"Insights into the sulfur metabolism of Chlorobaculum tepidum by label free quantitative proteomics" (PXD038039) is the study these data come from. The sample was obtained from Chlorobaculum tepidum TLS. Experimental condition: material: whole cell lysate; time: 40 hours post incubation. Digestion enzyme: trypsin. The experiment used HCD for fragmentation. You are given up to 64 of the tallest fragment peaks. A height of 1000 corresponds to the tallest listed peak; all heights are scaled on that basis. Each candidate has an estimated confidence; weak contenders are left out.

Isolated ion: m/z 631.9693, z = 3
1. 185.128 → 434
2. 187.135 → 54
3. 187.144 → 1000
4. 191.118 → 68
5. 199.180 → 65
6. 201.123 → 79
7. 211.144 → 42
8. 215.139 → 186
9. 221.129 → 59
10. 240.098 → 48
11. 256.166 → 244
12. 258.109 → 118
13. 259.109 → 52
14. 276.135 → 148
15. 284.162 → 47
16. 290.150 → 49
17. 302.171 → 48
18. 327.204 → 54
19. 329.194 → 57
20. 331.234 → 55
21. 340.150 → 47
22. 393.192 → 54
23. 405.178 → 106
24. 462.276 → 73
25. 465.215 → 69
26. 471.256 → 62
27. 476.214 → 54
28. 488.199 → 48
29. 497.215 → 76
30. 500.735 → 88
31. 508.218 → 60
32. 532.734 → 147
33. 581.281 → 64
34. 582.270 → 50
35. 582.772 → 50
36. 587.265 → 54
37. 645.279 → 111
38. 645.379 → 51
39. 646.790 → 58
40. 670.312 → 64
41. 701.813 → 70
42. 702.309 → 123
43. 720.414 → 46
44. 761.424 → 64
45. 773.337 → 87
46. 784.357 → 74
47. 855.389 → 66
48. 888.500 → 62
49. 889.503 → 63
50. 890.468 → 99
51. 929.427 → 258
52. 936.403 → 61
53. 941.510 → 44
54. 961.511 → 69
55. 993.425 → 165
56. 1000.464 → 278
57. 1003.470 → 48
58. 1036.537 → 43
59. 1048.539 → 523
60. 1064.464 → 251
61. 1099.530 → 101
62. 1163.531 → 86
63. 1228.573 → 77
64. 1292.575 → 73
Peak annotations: 393.192 y3, 508.218 y4, 645.279 y5, 773.337 y6, 936.403 y7, 993.425 y8, 497.215 y8^2, 1064.464 y9, 532.734 y9^2, 1163.531 y10, 582.270 y10^2, 1292.575 y11, 646.790 y11^2, 784.357 y13^2, 855.389 y15^2, 185.128 b2, 256.166 b3, 327.204 b4, 329.194 y3-64, 581.281 y5-64, 929.427 y8-64, 465.215 y8-64^2, 1000.464 y9-64, 500.735 y9-64^2, 1099.530 y10-64, 1228.573 y11-64, 701.813 y12-18^2, 702.309 y12-17^2, 290.150 internal AAF, 405.178 internal FQE, 476.214 internal AFQE, 582.772 y10^2+i
Peptide call: ALAAFQEVAGYQHDM(ox)AR - near certain
Chemical formula: C82H124N24O26S | Theoretical neutral mass: 1892.8839 Da | Error: +1.1 ppm | Taxon: Chlorobaculum tepidum | Measured neutral mass: 1892.886 Da | Stretches of unproven order: A1-L2, F5-Q6, M15-R17
Probably mixed in: TISAEEAVMAIK/2 at m/z 631.84, with 215.139 b2, 302.171 b3, 331.234 y3, 462.276 y4, 761.424 y7, 890.468 y8, 961.511 y9, 1048.539 y10